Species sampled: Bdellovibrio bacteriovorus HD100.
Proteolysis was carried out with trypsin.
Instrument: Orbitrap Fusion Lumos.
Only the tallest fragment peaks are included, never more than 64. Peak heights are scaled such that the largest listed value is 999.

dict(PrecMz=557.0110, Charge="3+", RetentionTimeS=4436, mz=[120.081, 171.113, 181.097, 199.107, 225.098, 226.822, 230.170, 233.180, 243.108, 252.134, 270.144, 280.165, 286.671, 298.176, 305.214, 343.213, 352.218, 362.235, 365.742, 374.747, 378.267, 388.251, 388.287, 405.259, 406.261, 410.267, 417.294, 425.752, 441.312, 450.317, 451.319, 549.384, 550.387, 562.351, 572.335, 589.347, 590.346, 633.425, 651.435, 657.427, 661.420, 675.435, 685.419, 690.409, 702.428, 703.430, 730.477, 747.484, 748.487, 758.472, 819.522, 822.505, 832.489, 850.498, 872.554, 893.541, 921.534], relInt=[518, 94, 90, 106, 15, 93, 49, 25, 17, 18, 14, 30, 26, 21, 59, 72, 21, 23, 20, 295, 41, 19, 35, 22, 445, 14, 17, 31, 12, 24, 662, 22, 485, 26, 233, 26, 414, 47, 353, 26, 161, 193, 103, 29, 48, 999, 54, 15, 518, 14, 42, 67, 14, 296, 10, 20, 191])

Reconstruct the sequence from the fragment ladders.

Precursor neutral mass is 1668.011 Da (m/z 557.0110, charge state 3+).

The y ions, taken from the C-terminus, build up from water plus a proton (19.018):
y1 451.319: +432.301 = K(+304.21)
y2 550.387: +99.068 = V
y3 651.435: +101.048 = T
y4 748.487: +97.052 = P
y5 819.522: +71.035 = A
Last y -> MH+ (whole peptide): 849.50 = unidentified residues

With a proton (1.007) as the starting point, the b ladder from the N-terminus reads:
b1 406.261: +405.254 = T with the terminal +304.21
b3 590.346: +184.085 = a gap (could be P + S, in either order)
b4 703.430: +113.084 = L/I
b5 850.498: +147.068 = F
b6 921.534: +71.036 = A

So far the sequence reads [TMTpro]-T[184.085 Da]LFAPTVK[TMTpro], with masses in place of the unread parts. Each L may be isoleucine.

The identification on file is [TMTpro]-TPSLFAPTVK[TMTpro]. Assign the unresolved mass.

The gap of 184.085 is PS, calculated 184.085.
Peptide mass: 1668.011 Da (calculated).

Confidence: 99%
Peak identities: 451.319 y1, 550.387 y2, 651.435 y3, 748.487 y4, 374.747 y4++, 819.522 y5, 410.267 y5++, 406.261 b1, 590.346 b3, 703.430 b4, 850.498 b5, 921.534 b6, 633.425 y3-H2O, 730.477 y4-H2O, 365.742 y4-H2O++, 572.335 b3-H2O, 685.419 b4-H2O, 832.489 b5-H2O, 378.267 a1, 562.351 a3, 675.435 a4, 822.505 a5, 893.541 a6, 171.113 internal PT-CO, 181.097 internal PT-H2O, 199.107 internal PT, 252.134 internal APT-H2O, 270.144 internal APT, 280.165 internal PSL-H2O, 298.176 internal PSL, 120.081 imm F, 305.214 whole tag